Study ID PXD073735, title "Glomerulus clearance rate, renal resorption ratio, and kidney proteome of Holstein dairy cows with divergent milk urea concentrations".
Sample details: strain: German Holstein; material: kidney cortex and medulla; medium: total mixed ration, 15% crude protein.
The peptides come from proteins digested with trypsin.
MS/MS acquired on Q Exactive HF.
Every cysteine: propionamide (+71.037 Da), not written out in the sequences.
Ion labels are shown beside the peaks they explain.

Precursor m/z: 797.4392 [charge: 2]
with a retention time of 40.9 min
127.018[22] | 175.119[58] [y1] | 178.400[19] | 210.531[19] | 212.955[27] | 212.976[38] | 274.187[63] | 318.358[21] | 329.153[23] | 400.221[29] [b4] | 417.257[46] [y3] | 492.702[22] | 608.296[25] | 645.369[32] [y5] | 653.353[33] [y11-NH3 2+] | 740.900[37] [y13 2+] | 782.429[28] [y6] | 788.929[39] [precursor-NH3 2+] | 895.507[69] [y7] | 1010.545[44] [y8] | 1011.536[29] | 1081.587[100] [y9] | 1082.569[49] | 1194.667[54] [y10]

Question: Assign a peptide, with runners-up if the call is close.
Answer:
1. LGTQLADLHLDNKR | 0.99

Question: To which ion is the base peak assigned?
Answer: That peak, m/z 1081.587, is y9: the last 9 residues (ADLHLDNKR), charge 1+.